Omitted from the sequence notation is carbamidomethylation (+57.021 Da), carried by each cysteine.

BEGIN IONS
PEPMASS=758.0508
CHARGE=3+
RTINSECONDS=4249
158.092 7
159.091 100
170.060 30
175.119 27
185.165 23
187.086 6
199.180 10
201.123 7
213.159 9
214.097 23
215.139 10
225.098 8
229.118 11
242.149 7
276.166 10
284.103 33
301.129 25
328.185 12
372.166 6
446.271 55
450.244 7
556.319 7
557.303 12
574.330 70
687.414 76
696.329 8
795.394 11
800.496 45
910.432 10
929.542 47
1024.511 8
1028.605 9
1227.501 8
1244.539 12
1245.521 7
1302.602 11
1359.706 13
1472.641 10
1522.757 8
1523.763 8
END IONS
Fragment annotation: 175.119 (y1), 276.166 (y2), 446.271 (y4), 574.330 (y5), 687.414 (y6), 800.496 (y7), 929.542 (y8), 1028.605 (y9), 1359.706 (y12), 301.129 (b2), 372.166 (b3), 1244.539 (b11), 1472.641 (b13), 158.092 (y1-17), 556.319 (y5-18), 557.303 (y5-17), 284.103 (b2-17), 1227.501 (b11-17), 201.123 (EV-28 internal), 215.139 (LT internal), 229.118 (EV internal), 242.149 (IQ internal), 159.091 (W immonium)
Peptide call: WNAGALHYSDEVEIIQGLTR (99%)
Modifications: none
Elemental formula: C101H154N28O32
Mass error: +1.0 ppm
Protein match: Collagen alpha-1(VI) chain (COL6A1, P12109)
Protein positions: 86-105
Cleavage: one end was not made by the enzyme

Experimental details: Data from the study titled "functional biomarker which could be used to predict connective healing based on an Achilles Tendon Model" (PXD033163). The sample material stems from Homo sapiens. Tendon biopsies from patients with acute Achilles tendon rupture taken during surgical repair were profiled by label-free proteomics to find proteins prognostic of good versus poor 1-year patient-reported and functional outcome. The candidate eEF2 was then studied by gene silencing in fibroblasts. Conditions of this sample: material: Achilles tendon biopsy; clinical group: acute Achilles tendon rupture; method: C18 nanoLC, Q Exactive HF, data-dependent HCD. Peptides were generated by digestion with trypsin. The fragments were produced by HCD.